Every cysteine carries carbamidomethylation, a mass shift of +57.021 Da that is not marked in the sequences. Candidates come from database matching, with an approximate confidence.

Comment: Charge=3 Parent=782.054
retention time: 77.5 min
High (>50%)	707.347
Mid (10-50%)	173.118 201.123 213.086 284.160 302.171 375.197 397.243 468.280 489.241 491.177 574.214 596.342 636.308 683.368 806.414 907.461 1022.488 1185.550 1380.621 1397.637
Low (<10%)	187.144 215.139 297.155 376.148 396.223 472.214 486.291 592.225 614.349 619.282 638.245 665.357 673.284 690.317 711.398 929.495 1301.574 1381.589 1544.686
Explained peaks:
m/z 707.347: y7
m/z 636.308: y6
m/z 1397.637: y13
m/z 491.177: int. PDYD
m/z 806.414: y8
m/z 907.461: y9
m/z 489.241: y5
m/z 1022.488: y10
m/z 213.086: int. PD
m/z 201.123: b2
m/z 375.197: y4
m/z 683.368: b8-18
m/z 468.280: b5-18
m/z 302.171: b3
m/z 284.160: b3-18
m/z 1185.550: y11
m/z 397.243: b4-18
m/z 596.342: b7-18
m/z 690.317: y7-17
m/z 376.148: int. PDY
m/z 1544.686: y14
m/z 619.282: y6-17
m/z 187.144: int. TL-28
m/z 614.349: b7
m/z 592.225: int. PDYDT
m/z 472.214: y5-17
m/z 486.291: b5
m/z 215.139: int. TL
Sequence: TVTLAGASVFPDYDTVAFNGNGK (99%)
Mods: none; Theoretical neutral mass: 2343.1383 Da; Matched intensity: 85%; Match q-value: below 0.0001; Species: Sordaria macrospora; Neutral mass: 2343.140 Da

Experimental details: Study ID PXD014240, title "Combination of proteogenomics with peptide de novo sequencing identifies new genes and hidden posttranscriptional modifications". Sample organism: Sordaria macrospora. Sample conditions: strain: R19027 (wild type); genotype: wild type; genome: PRJNA391581; material: mycelium; time: 7 days; medium: BMM liquid medium; method: trypsin digestion, pH 8. The protease here was trypsin.